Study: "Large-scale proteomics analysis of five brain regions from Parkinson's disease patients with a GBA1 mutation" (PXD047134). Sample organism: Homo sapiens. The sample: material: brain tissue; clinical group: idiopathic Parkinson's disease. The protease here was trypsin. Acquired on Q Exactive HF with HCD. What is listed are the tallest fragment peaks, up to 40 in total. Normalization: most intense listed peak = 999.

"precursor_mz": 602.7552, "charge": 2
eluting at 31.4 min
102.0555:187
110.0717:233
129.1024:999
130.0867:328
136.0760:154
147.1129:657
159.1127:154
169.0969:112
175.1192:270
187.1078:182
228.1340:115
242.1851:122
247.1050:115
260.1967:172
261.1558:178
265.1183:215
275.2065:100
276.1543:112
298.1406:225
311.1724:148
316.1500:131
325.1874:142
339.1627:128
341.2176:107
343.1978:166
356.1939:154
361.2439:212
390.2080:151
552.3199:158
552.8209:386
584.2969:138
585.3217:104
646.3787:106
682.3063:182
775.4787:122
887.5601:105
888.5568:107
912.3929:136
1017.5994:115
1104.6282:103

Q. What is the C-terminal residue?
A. Lysine, K.

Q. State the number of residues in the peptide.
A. 9 residues in total.

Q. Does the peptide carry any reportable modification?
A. No, none to report.

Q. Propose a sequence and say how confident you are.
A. EYTEYNEEK
ID confidence: 0.99

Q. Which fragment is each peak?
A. y1 = 147.11, y2 = 276.15, y5 = 682.31, y7 = 912.39, y1-H2O = 129.10, y1-NH3 = 130.09, a1 = 102.06, a2 = 265.12, immonium Y = 136.08

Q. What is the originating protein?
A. STAM-binding protein (STAMBP, O95630), residues 117 to 125.

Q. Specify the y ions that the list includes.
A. y1, y2, y5 and y7.

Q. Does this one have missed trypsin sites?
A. No missed cleavages.

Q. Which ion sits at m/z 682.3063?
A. You are looking at y5 at m/z 682.3063, which corresponds to the last 5 residues (YNEEK), charge 1+.